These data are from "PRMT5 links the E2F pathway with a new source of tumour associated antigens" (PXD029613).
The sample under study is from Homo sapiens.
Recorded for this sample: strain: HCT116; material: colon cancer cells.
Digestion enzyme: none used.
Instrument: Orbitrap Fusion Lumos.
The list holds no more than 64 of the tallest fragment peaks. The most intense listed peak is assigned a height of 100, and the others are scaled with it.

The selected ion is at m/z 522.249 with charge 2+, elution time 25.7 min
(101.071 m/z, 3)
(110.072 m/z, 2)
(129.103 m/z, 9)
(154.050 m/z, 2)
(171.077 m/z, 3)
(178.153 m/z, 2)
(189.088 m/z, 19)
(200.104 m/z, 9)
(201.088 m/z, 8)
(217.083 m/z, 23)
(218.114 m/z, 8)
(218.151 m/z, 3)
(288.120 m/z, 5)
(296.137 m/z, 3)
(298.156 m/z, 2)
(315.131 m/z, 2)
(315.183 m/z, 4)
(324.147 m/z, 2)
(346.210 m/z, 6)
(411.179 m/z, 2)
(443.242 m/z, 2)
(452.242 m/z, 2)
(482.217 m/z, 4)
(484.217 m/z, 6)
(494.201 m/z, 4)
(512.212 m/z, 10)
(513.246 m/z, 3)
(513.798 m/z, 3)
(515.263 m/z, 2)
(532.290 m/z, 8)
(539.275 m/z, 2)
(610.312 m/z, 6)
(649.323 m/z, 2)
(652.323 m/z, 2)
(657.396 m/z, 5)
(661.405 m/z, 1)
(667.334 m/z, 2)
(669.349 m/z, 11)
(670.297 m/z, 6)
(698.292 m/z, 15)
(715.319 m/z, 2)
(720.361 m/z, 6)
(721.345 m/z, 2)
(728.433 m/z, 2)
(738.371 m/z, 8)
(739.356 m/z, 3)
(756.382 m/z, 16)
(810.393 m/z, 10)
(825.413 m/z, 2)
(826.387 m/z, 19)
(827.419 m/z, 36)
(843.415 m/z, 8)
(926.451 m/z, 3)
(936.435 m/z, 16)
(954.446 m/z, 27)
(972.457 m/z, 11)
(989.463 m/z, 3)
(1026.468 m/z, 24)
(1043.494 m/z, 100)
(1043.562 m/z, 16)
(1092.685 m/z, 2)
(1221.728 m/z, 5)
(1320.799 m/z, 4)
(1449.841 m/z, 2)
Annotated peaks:
mz,ion
218.114,y2+
346.210,y3+
532.290,y4+
669.349,y5+
756.382,y6+
827.419,y7+
217.083,b2+
288.120,b3+
512.212,b5+
698.292,b6+
826.387,b7+
954.446,b8+
200.104,y2-H2O+
201.088,y2-NH3+
515.263,y4-NH3+
652.323,y5-NH3+
738.371,y6-H2O+
739.356,y6-NH3+
810.393,y7-NH3+
494.201,b5-H2O+
936.435,b8-H2O+
189.088,a2+
484.217,a5+
670.297,a6+
926.451,a8+
513.246,precursor-H2O++
1043.494,precursor+
296.137,internal ASH
315.183,internal WK
324.147,internal HW
411.179,internal SHW
443.242,internal WKQ
452.242,internal HWK
482.217,internal ASHW
539.275,internal SHWK
101.071,Q immonium
110.072,H immonium
Sequence: SEASHWKQA - 99%
Elemental formula: C45H66N14O15
Monoisotopic mass: 1042.4832 Da
Explained intensity: 76%
Bonds covered: 7 of 8
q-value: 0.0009
Protein's organism: Homo sapiens
Residues the ladder does not order: S1-E2